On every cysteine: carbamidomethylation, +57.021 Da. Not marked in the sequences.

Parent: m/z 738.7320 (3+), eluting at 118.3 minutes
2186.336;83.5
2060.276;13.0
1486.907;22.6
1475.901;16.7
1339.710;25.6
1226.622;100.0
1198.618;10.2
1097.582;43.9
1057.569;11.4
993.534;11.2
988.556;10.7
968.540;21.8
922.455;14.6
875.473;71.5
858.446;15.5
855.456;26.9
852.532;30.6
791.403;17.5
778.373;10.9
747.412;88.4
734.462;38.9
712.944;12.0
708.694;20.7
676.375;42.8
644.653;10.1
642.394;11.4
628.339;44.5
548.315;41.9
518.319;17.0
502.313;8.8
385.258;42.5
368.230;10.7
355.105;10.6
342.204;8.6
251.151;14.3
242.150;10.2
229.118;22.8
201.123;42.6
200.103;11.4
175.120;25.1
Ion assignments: 175.120 (y1); 385.258 (y3); 548.315 (y4); 676.375 (y5); 747.412 (y6); 875.473 (y7); 988.556 (y8); 993.534 (y16^2); 229.118 (b2); 342.204 (b3); 855.456 (b7); 968.540 (b8); 1097.582 (b9); 1226.622 (b10); 1339.710 (b11); 368.230 (y3-NH3); 858.446 (y7-NH3); 201.123 (a2); 200.103 (internal QA); 242.150 (internal LQ)
Putative IDs: {"DIILREDLEELQAQYPIR": "99%"}
Calculated mass: 2213.1692 Da; Intensity explained: 62%; Backbone bonds with an ion: 12 of 17; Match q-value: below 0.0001; Organism: Rattus norvegicus; Observed mass: 2213.174 Da; Order taken from the database: D1-I2, L4-D7, P16-I17

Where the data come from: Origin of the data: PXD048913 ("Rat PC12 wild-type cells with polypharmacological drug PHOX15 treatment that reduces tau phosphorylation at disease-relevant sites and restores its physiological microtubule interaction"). Taxonomy: Rattus norvegicus. The proteins were cleaved with trypsin. Data acquired on Q Exactive.